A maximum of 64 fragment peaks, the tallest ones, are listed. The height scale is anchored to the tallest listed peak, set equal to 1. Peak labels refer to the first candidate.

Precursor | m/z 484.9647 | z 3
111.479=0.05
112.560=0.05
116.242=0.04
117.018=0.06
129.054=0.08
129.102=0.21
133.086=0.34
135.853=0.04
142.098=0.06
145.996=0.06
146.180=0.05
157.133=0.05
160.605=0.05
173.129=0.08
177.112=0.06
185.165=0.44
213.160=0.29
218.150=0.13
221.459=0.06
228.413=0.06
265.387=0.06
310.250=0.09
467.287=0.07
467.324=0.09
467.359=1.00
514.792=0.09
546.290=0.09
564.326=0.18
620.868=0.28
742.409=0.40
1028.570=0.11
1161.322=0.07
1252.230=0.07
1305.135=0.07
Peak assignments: 218.150 is y2 +AK; 546.290 is y5 +AQE; 742.409 is y7 +PV; 1028.570 is y10 +GTK; 514.792 is y10²⁺; 564.326 is y11²⁺ +V; 620.868 is y12²⁺ +L; 213.160 is b2 +IV; 129.102 is y1-H2O; 185.165 is a2
Proposed peptide: IVLVGTKPVAQEAK
How sure: 0.90
Mods: none
Molecular formula: C66H117N17O19
Error: +0.8 ppm
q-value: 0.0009

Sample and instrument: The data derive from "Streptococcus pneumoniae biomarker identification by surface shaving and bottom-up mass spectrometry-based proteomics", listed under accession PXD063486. The biological source of the sample is Streptococcus pneumoniae. The sample: strain: CCUG 17113; material: intact cells (surface-shaved peptides); medium: Columbia agar with 5% horse blood; time: 18 h (stationary phase); extract: trypsin surface shaving; method: Orbitrap Fusion Lumos, DDA. Proteolytic enzyme: trypsin.